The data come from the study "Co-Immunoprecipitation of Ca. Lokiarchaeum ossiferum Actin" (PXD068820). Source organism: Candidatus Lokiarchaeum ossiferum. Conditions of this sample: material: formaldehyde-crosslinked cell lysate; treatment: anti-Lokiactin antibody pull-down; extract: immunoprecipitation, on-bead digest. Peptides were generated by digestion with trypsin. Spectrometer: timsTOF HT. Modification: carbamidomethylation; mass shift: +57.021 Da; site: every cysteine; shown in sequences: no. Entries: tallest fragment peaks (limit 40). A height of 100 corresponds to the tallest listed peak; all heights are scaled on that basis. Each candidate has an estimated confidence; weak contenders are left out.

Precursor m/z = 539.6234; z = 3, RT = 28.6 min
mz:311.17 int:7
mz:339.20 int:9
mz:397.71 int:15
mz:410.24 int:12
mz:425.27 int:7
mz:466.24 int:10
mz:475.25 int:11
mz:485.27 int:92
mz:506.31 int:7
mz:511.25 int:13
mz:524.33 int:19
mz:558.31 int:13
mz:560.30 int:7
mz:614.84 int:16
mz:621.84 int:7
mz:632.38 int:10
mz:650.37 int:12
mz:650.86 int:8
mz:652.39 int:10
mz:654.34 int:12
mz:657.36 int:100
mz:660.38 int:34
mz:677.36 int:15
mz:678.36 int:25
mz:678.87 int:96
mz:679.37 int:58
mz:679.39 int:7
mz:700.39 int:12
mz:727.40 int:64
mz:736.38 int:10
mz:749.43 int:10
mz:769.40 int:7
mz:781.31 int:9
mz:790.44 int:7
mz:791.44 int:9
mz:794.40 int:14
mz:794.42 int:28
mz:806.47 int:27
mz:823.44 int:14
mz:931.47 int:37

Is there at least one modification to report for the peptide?
No, none to report.

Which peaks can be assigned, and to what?
y5 = 560.30, y6 = 657.36, y7 = 794.42, y7^2 = 397.71, y8 = 931.47, y8^2 = 466.24, y10^2 = 558.31, y11^2 = 614.84, y12^2 = 650.37, y13^2 = 678.87, y14^2 = 727.40, y14^3 = 485.27, b8 = 823.44, internal PNV = 311.17, internal PGAI = 339.20, internal PGAIA = 410.24, internal PNVAE = 511.25

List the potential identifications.
1. YPGAIAIHHPNVAEK (prob. 99%)